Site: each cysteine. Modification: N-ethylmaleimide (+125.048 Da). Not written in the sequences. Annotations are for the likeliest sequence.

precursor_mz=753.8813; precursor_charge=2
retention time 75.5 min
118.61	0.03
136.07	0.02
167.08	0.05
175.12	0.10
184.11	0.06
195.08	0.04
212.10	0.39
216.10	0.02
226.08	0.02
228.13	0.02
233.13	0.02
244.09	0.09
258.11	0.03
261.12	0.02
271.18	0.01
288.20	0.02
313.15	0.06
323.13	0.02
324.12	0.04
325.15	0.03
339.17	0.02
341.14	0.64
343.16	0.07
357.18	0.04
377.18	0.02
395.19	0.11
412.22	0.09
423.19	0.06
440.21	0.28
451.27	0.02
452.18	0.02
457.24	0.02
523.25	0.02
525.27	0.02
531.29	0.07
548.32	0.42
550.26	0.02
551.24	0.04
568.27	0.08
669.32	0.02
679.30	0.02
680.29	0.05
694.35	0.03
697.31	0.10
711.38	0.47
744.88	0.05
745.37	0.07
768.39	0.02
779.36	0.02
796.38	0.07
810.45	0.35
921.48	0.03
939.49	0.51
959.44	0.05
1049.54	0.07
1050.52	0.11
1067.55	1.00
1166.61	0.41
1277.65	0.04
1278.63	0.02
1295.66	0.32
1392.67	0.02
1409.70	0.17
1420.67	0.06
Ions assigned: 1067.55 y8; 341.14 b3; 939.49 y7; 711.38 y5; 548.32 y4; 1166.61 y9; 212.10 b2; 810.45 y6; 1295.66 y10; 440.21 b4; 1409.70 y11; 1050.52 y8-NH3; 697.31 b6; 175.12 y1; 244.09 internal-NE; 412.22 a4; 568.27 b5; 745.37 precursor-NH3²⁺; 796.38 b7; 343.16 internal-NEV; 531.29 y4-NH3; 1049.54 y8-H2O; 423.19 b4-NH3; 184.11 a2; 313.15 a3; 959.44 b8; 680.29 b6-NH3; 744.88 precursor-H2O²⁺; 357.18 internal-EVQ; 324.12 b3-NH3; 551.24 b5-NH3; 195.08 b2-NH3; 1277.65 y10-H2O; 325.15 internal-NEV-H2O; 921.48 y7-H2O; 258.11 internal-QE; 694.35 y5-NH3; 288.20 y2; 779.36 b7-NH3; 451.27 y3; 525.27 y8-H2O²⁺; 1392.67 y11-NH3; 226.08 internal-NE-H2O; 261.12 internal-YP; 323.13 b3-H2O; 1278.63 y10-NH3; 550.26 b5-H2O; 768.39 a7; 679.30 b6-H2O; 339.17 internal-EVQ-H2O; 216.10 internal-NE-CO; 233.13 internal-YP-CO; 228.13 internal-VQ; 523.25 internal-VYPY; 136.07 imm(Y); 669.32 a6; 271.18 y2-NH3
Proposed peptide: PNEVQEVYPYLR
Posterior probability: 0.99
Modifications: none
Elemental formula: C69H103N17O21
Theoretical neutral mass: 1505.7514 Da
Stretches of unproven order: none

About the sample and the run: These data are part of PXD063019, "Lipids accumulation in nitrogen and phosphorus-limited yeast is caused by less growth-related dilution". Organisms in this study: Yarrowia lipolytica and Rhodotorula toruloides. Experimental condition: strain: IFO0880; material: cells; method: label-free data-dependent acquisition, Orbitrap Fusion Lumos. The protease used was trypsin. Fragmentation was carried out by HCD.